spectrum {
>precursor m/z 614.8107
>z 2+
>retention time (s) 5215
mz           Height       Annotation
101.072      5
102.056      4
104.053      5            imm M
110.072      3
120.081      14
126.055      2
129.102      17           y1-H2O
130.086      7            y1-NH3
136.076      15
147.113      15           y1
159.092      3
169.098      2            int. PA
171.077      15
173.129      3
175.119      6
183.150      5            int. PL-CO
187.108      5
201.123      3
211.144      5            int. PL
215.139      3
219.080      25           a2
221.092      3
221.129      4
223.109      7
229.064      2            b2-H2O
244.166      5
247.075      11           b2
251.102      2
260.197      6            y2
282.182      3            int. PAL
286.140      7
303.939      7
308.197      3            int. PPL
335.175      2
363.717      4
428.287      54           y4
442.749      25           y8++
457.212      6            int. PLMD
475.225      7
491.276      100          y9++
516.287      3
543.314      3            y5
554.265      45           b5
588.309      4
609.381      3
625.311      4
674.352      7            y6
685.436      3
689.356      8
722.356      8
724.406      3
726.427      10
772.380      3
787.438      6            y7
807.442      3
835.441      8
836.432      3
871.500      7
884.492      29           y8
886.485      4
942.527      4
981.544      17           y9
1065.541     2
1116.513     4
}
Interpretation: DMPPLMDPALK picked at isotope +1
Confidence: 90%
Mods: none
Molecular formula: C54H90N12O16S2
Calculated monoisotopic mass: 1226.6039 Da
Matched intensity: 65%
Backbone bonds with an ion: 8 of 10
Observed mass: 1227.607 Da (M+1 peak)

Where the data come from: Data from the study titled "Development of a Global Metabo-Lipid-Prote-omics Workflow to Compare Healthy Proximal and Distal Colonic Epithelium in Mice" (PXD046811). Origin (species): Mus musculus. The sample: genotype: wild type; health: healthy. For digestion, trypsin was used. Fragmentation was carried out by HCD, with Q Exactive HF-X as the instrument.